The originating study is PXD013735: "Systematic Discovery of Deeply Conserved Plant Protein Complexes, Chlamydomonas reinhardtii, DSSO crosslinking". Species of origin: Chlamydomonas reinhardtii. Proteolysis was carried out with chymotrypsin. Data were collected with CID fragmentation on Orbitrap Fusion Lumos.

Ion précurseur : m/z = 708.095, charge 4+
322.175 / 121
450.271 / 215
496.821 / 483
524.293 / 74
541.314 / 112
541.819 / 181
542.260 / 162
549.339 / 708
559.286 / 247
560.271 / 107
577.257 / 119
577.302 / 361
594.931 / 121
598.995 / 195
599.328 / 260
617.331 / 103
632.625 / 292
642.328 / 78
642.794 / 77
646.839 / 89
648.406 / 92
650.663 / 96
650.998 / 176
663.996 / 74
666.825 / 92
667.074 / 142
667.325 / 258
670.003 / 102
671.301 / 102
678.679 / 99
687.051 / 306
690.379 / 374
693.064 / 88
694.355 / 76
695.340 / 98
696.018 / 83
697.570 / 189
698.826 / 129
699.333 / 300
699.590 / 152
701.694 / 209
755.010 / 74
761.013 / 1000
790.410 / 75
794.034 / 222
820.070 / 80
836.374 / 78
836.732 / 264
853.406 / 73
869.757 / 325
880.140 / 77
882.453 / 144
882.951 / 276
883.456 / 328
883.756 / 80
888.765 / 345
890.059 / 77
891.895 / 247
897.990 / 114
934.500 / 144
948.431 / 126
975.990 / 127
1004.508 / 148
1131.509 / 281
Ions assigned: 761.01 (b22 3+), 549.34 (y5), 888.77 (b26 3+), 869.76 (b25 3+), 632.63 (b18 3+), 836.73 (b24 3+), 891.90 (b17 2+), 794.03 (b23 3+), 450.27 (y4), 934.50 (y9), 948.43 (b18 2+), 322.18 (y3), 594.93 (b17 3+), 648.41 (y6), 524.29 (y10 2+)
Interpretation: ASRAEAEAAIDHM[+15.9949]NNGQIDGNVVKVGF
Confidence: probable, 90%
Also possible: none in contention
PTMs: oxidation on M13
Calculated mass: 2828.3512 Da
Matched intensity: 36%
Bonds covered: 8 of 26
Order not shown by the fragments: A1-Q17, D19-N21